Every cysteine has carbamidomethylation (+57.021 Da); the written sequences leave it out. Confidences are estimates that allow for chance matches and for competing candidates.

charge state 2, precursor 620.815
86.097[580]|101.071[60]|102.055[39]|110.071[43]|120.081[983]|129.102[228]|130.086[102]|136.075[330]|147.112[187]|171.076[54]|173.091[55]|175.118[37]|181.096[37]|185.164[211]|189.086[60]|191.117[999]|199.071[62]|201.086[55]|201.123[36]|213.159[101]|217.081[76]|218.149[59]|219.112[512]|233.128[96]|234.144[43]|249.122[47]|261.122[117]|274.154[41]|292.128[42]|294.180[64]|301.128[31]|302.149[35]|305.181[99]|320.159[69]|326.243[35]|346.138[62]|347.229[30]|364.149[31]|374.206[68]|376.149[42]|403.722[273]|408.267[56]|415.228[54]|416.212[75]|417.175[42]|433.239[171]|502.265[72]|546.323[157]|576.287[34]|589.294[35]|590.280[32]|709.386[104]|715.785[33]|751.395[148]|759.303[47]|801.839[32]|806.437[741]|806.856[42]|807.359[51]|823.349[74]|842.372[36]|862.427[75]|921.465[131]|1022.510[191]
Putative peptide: AFTDPYIQSAK
Confidence in the match: firm
Lower-ranked matches: -
Modified residues: none
Molecular formula: C57H85N13O18
Calculated mass: 1239.6136 Da
Intensity explained: 82%
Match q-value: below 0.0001
Protein match: Heat shock protein 4a (HSPA4, A0A671TS18)
Location: 74-84
Order taken from the database: A1-F2
Labelled peaks:
86.097[580] <Imm-L/I>|101.071[60] <Imm-Q>|102.055[39] <unassigned>|110.071[43] <unassigned>|120.081[983] <Imm-F>|129.102[228] <y1-H2O>|130.086[102] <y1-NH3>|136.075[330] <Imm-Y>|147.112[187] <y1>|171.076[54] <unassigned>|173.091[55] <unassigned>|175.118[37] <unassigned>|181.096[37] <unassigned>|185.164[211] <unassigned>|189.086[60] <int(TD-CO)>|191.117[999] <a2>|199.071[62] <int(TD-H2O)>|201.086[55] <unassigned>|201.123[36] <y2-NH3>|213.159[101] <unassigned>|217.081[76] <int(TD)>|218.149[59] <y2>|219.112[512] <b2>|233.128[96] <int(PY-CO)>|234.144[43] <unassigned>|249.122[47] <int(FT)>|261.122[117] <int(PY)>|274.154[41] <unassigned>|292.128[42] <unassigned>|294.180[64] <unassigned>|301.128[31] <unassigned>|302.149[35] <b3-H2O>|305.181[99] <y3>|320.159[69] <b3>|326.243[35] <unassigned>|346.138[62] <int(FTD-H2O)>|347.229[30] <unassigned>|364.149[31] <int(FTD)>|374.206[68] <int(PYI)>|376.149[42] <int(DPY)>|403.722[273] <y7²⁺>|408.267[56] <unassigned>|415.228[54] <y4-H2O>|416.212[75] <y4-NH3>|417.175[42] <b4-H2O>|433.239[171] <y4>|502.265[72] <int(PYIQ)>|546.323[157] <y5>|576.287[34] <y10-H2O²⁺>|589.294[35] <int(PYIQS)>|590.280[32] <unassigned>|709.386[104] <y6>|715.785[33] <unassigned>|751.395[148] <unassigned>|759.303[47] <unassigned>|801.839[32] <unassigned>|806.437[741] <y7>|806.856[42] <unassigned>|807.359[51] <unassigned>|823.349[74] <unassigned>|842.372[36] <unassigned>|862.427[75] <unassigned>|921.465[131] <y8>|1022.510[191] <y9>

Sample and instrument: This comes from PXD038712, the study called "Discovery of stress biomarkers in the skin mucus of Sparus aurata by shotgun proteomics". Origin (species): Sparus aurata. Conditions of this sample: material: skin mucus; treatment: hypoxia. Enzymatic digestion was performed using trypsin. Instrument used: Q Exactive.